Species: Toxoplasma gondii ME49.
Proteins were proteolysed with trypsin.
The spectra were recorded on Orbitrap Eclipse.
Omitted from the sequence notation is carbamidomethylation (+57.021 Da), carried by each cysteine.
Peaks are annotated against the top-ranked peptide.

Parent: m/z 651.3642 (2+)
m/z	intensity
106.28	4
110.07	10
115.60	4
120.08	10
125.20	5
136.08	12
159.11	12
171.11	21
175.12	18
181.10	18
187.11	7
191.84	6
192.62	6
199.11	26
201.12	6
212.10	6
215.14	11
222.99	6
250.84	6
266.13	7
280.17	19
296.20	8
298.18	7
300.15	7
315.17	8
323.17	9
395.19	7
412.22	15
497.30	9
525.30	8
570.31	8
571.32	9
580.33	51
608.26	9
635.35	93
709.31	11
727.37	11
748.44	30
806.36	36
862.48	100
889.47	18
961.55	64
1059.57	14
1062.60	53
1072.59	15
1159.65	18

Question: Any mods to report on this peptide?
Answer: No, none.

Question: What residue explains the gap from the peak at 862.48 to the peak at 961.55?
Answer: The spacing of 99.07 matches valine (V), whose residue mass is 99.07.

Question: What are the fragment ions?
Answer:
y1	175.12
y5	635.35
y6	748.44
y7	862.48
y8	961.55
y9	1062.60
y10	1159.65
y10^2	580.33
y10-18^2	571.32
b4-18	323.17
internal PT-28	171.11
internal PT-18	181.10
internal PT	199.11
internal TV	201.12
internal PTV-18	280.17
internal PTV	298.18
internal TVN	315.17
internal PTVN	412.22
internal PTVNL	525.30
imm(Y)	136.08

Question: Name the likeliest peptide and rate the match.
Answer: AAPTVNLPSLYR 99%
Another precursor seems to contribute: SVVHFLQM[Oxidation]ADPTWSCR (3+, m/z 650.64): b2 187.11, b5 570.31, y4 608.26, y5 709.31, y6 806.36